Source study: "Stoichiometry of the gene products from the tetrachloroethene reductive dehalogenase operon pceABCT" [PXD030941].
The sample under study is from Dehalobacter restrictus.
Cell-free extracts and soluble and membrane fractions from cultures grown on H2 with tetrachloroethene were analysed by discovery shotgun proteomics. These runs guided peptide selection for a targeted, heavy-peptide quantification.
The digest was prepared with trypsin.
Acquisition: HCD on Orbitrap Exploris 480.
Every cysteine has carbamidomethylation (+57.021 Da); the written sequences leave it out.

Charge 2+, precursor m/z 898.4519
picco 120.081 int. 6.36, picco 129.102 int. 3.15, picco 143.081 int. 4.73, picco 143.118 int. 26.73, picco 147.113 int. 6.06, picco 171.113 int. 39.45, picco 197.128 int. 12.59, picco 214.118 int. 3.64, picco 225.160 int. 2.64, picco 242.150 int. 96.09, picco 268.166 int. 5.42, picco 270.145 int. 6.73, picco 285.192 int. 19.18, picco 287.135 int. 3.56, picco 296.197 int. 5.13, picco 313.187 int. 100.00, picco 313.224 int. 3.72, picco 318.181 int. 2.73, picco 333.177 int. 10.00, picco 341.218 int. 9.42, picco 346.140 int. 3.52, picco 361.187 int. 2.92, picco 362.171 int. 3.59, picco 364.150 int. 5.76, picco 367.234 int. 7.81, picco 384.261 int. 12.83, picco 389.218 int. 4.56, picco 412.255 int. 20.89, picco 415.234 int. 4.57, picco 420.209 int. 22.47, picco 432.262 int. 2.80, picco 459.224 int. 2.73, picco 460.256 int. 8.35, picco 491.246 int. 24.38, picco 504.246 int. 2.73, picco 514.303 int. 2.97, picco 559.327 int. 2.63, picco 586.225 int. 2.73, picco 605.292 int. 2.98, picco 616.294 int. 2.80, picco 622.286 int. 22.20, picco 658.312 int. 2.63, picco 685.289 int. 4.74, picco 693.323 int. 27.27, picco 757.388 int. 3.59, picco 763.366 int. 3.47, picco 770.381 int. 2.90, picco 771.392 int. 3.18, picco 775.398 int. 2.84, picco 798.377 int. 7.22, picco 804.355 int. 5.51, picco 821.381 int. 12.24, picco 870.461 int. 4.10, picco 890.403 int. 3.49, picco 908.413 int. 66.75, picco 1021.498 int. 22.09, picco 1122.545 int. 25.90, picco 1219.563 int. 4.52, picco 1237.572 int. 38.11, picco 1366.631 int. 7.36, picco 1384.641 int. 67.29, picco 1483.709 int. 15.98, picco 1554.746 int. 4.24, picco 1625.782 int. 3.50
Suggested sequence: AVAAVFDTISQAMASGEK - 99%
Intensity explained: 87%
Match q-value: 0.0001
Source protein: Integration host factor subunit alpha (GQ588_01185, A0A857DEZ4)
Protein positions: 24-41
Organism: Dehalobacter restrictus
Order taken from the database: A1-V2, G16-E17
Peak identities: 147.113 -> y1+; 333.177 -> y3+; 420.209 -> y4+; 491.246 -> y5+; 622.286 -> y6+; 693.323 -> y7+; 821.381 -> y8+; 908.413 -> y9+; 1021.498 -> y10+; 1122.545 -> y11+; 1237.572 -> y12+; 1384.641 -> y13+; 1483.709 -> y14+; 1554.746 -> y15+; 1625.782 -> y16+; 171.113 -> b2+; 242.150 -> b3+; 313.187 -> b4+; 412.255 -> b5+; 559.327 -> b6+; 775.398 -> b8+; 129.102 -> y1-H2O+; 804.355 -> y8-NH3+; 890.403 -> y9-H2O+; 1219.563 -> y12-H2O+; 1366.631 -> y13-H2O+; 757.388 -> b8-H2O+; 143.118 -> a2+; 285.192 -> a4+; 384.261 -> a5+; 143.081 -> internal AA; 287.135 -> internal SQA; 318.181 -> internal AVF; 341.218 -> internal VAAV; 346.140 -> internal FDT-H2O; 362.171 -> internal VFD; 364.150 -> internal FDT; 389.218 -> internal AAVF; 120.081 -> immonium F